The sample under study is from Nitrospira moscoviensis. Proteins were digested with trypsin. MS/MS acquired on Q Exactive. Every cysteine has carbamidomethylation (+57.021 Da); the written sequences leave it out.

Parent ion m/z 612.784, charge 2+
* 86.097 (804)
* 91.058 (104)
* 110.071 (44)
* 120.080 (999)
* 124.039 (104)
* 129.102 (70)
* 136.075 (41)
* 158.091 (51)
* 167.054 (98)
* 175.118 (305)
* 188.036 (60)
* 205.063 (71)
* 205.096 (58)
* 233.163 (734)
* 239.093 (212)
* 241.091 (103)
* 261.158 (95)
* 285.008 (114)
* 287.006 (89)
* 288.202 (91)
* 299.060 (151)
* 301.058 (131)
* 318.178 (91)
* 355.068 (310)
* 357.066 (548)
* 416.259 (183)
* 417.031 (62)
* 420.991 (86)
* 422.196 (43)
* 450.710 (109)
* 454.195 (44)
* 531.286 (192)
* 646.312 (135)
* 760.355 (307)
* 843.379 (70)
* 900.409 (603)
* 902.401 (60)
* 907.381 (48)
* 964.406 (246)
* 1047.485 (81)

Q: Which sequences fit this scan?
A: LFGM[+15.9949]NDDQIR
Confidence in the match: secure
Runners-up: none

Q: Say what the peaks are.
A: 120.080 immonium F | 86.097 immonium L/I | 233.163 a2 | 900.409 y8-CH4SO | 760.355 y6 | 175.118 y1 | 964.406 y8 | 531.286 y4 | 416.259 y3 | 646.312 y5 | 261.158 b2 | 288.202 y2 | 318.178 b3 | 1047.485 y9-CH4SO | 205.063 internal GM[+15.9949] | 205.096 internal FG | 158.091 y1-NH3 | 907.381 y7 | 454.195 y7²⁺ | 422.196 y7-CH4SO²⁺

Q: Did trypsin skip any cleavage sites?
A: There are none.

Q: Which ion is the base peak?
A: m/z 120.080: immonium F, the immonium ion of phenylalanine.